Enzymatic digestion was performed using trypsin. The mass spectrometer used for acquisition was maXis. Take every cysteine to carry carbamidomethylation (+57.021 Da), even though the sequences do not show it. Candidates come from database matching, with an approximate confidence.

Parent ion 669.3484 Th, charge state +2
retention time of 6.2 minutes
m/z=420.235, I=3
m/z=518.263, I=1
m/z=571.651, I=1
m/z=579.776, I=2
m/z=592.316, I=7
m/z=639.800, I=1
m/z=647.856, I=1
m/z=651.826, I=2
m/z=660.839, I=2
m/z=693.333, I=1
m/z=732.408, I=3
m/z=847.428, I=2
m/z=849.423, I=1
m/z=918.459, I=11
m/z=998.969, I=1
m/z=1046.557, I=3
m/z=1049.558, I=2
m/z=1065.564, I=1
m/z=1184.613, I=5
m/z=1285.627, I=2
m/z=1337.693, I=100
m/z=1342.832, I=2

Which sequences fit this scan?
GPHKADSIQGTAR
Certainty: 99%
Other contenders: none close

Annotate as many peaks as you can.
y7 at 732.408; y8 at 847.428; y9 at 918.459; y10 at 1046.557; y11++ at 592.316; b4 at 420.235; b7 at 693.333; precursor-NH3++ at 660.839; precursor at 1337.693